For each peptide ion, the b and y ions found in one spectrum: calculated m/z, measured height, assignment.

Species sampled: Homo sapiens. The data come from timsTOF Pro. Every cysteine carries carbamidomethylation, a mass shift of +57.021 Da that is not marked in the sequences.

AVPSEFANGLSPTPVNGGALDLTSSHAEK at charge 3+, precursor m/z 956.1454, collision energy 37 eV
  347.193 Th / 43 "y3+"
  484.240 Th / 68 "b5+"
  484.251 Th / 73 "y4+"
  550.783 Th / 64 "y10++"
  571.283 Th / 37 "y5+"
  586.301 Th / 39 "y11++"
  614.812 Th / 41 "y12++"
  631.309 Th / 48 "b6+"
  643.323 Th / 40 "y13++"
  658.315 Th / 44 "y6+"
  700.344 Th / 67 "y14++"
  702.346 Th / 37 "b7+"
  759.363 Th / 56 "y7+"
  798.405 Th / 84 "y16++"
  816.389 Th / 49 "b8+"
  872.447 Th / 21 "y8+"
  873.410 Th / 14 "b9+"
  897.455 Th / 45 "y18++"
  940.971 Th / 100 "y19++"
  986.494 Th / 24 "b10+"
  987.474 Th / 34 "y9+"
  997.513 Th / 33 "y20++"
  1026.024 Th / 45 "y21++"
  1073.526 Th / 62 "b11+"
  1083.045 Th / 54 "y22++"
  1100.558 Th / 37 "y10+"
  1171.595 Th / 41 "y11+"
  1192.098 Th / 24 "y24++"
  1228.617 Th / 14 "y12+"
  1256.619 Th / 66 "y25++"
  1271.627 Th / 35 "b13+"
  1300.135 Th / 47 "y26++"
  1348.662 Th / 46 "y27++"

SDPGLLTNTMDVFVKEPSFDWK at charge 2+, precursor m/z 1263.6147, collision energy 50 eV
  333.192 Th / 100 "y2+"
  357.140 Th / 66 "b4+"
  448.219 Th / 80 "y3+"
  470.225 Th / 79 "b5+"
  583.309 Th / 63 "b6+"
  682.320 Th / 49 "y5+"
  684.356 Th / 58 "b7+"
  779.372 Th / 61 "y6+"
  798.399 Th / 59 "b8+"
  1145.514 Th / 42 "b11+"
  1627.782 Th / 8 "y13+"

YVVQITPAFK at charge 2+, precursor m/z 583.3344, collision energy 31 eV
  263.139 Th / 50 "b2+"
  294.181 Th / 45 "y2+"
  362.207 Th / 50 "b3+"
  365.218 Th / 41 "y3+"
  462.271 Th / 59 "y4+"
  563.319 Th / 65 "y5+"
  603.350 Th / 35 "b5+"
  676.403 Th / 100 "y6+"
  804.461 Th / 48 "y7+"
  903.530 Th / 45 "y8+"

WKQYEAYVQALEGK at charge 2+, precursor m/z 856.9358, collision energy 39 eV
  315.182 Th / 67 "b2+"
  333.177 Th / 54 "y3+"
  443.240 Th / 39 "b3+"
  446.261 Th / 100 "y4+"
  517.298 Th / 69 "y5+"
  606.303 Th / 57 "b4+"
  645.357 Th / 29 "y6+"
  735.346 Th / 57 "b5+"
  744.425 Th / 38 "y7+"
  806.383 Th / 48 "b6+"
  907.488 Th / 43 "y8+"
  978.525 Th / 23 "y9+"
  1068.515 Th / 17 "b8+"
  1107.568 Th / 44 "y10+"
  1196.573 Th / 66 "b9+"
  1270.631 Th / 23 "y11+"
  1380.695 Th / 9 "b11+"
  1398.690 Th / 10 "y12+"

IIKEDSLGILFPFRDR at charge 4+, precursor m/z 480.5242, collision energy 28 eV
  223.627 Th / 90 "y3++"
  345.688 Th / 93 "y5++"
  419.222 Th / 43 "y6++"
  475.764 Th / 82 "y7++"
  484.313 Th / 51 "b4+"
  532.306 Th / 70 "y8++"
  560.817 Th / 100 "y9++"
  593.315 Th / 82 "y4+"
  599.340 Th / 45 "b5+"
  617.359 Th / 82 "y10++"
  660.875 Th / 100 "y11++"
  686.372 Th / 71 "b6+"
  690.368 Th / 47 "y5+"
  718.388 Th / 53 "y12++"
  782.910 Th / 85 "y13++"
  837.437 Th / 44 "y6+"
  1063.605 Th / 66 "y8+"

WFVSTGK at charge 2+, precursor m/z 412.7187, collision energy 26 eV
  305.182 Th / 66 "y3+"
  392.214 Th / 58 "y4+"
  433.223 Th / 73 "b3+"
  491.282 Th / 100 "y5+"
  638.351 Th / 77 "y6+"

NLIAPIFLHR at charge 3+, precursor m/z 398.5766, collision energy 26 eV
  312.178 Th / 50 "y2+"
  343.211 Th / 58 "y5++"
  391.737 Th / 46 "y6++"
  425.262 Th / 82 "y3+"
  427.256 Th / 46 "y7++"
  572.330 Th / 100 "y4+"
  685.414 Th / 18 "y5+"
  782.467 Th / 65 "y6+"
  853.504 Th / 38 "y7+"